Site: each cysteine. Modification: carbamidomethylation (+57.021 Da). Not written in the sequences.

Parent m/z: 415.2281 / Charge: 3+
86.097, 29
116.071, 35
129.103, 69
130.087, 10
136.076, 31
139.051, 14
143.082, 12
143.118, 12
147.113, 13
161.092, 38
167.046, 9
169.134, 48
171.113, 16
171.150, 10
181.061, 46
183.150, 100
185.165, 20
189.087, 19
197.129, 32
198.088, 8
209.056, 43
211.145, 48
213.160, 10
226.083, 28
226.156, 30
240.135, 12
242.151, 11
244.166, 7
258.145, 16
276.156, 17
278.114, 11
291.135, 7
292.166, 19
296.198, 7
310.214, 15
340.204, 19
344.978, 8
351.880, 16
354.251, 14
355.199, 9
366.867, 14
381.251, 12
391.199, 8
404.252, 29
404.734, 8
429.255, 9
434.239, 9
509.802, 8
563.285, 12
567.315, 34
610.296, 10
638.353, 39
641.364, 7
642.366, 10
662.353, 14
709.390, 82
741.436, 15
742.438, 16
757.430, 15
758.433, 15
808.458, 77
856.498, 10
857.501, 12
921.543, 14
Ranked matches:
  [Glu->pyro-Glu]-ENPIVAAYKEK	very high, 99%
Modified residues: cyclisation to pyroglutamate on the N-terminus
Intensity explained: 45%
Order not shown by the fragments: E1-N2
Peak labels: 86.097 (immonium L/I) | 129.103 (y1-H2O) | 130.087 (y1-NH3) | 136.076 (immonium Y) | 147.113 (y1) | 198.088 (a2) | 209.056 (b2-NH3) | 226.083 (b2) | 242.151 (internal VAA) | 258.145 (y2-H2O) | 276.156 (y2) | 310.214 (internal PIV) | 340.204 (y9+++) | 355.199 (y6++) | 381.251 (internal PIVA) | 404.252 (y3) | 404.734 (y7++) | 434.239 (internal AAYK) | 509.802 (y9++) | 567.315 (y4) | 638.353 (y5) | 709.390 (y6) | 808.458 (y7) | 921.543 (y8)

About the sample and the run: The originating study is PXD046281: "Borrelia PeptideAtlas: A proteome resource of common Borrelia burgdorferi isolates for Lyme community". The origin of the sample is Borreliella burgdorferi. The sample: run type: fraction series; strain: B31-5A4; extract: total proteome, high pH reversed-phase fractionation; fraction: fraction 14.